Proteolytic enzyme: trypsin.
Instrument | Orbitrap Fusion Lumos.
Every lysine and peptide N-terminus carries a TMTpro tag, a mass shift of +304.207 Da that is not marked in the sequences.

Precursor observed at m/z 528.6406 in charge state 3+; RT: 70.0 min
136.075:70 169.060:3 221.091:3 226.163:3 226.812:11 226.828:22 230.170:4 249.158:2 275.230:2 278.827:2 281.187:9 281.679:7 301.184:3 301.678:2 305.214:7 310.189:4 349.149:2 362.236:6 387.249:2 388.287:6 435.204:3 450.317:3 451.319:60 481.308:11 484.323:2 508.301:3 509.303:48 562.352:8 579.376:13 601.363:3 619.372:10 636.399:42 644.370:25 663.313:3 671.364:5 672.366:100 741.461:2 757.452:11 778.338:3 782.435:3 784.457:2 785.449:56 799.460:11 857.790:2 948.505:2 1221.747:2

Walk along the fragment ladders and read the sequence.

The neutral mass is 1582.900 Da for the 3+ precursor at m/z 528.6406.

Take water plus a proton (19.018) as the start and read the y series from the C-terminus:
y1 451.319: +432.301 = K(+304.21)
y2 579.376: +128.057 = Q
y3 636.399: +57.023 = G
y4 799.460: +163.061 = Y
The whole peptide (MH+) lies 784.45 above the last y ion, matching an unread stretch

b ladder from the N-terminus, baseline proton = 1.007:
b1 362.236: +361.229 = G with the terminal +304.21
b2 509.303: +147.067 = F
b3 672.366: +163.063 = Y
b4 785.449: +113.083 = L/I
b5 948.505: +163.056 = Y
Spacing between the final b ion and MH+ minus water: 617.39 = an unread stretch

GFYLYGQK matches; calculated mass 1582.900 Da. The mass differences alone cannot distinguish L from I.

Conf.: 99%
Peak labels:
m/z 136.075: imm Y
m/z 221.091: int. YG
m/z 226.163: y1++
m/z 281.679: y2-NH3++
m/z 305.214: intact tag
m/z 310.189: y3-NH3++
m/z 349.149: int. YGQ
m/z 362.236: b1
m/z 451.319: y1
m/z 481.308: a2
m/z 509.303: b2
m/z 562.352: y2-NH3
m/z 579.376: y2
m/z 619.372: y3-NH3
m/z 636.399: y3
m/z 644.370: a3
m/z 672.366: b3
m/z 757.452: a4
m/z 782.435: y4-NH3
m/z 785.449: b4
m/z 799.460: y4
m/z 948.505: b5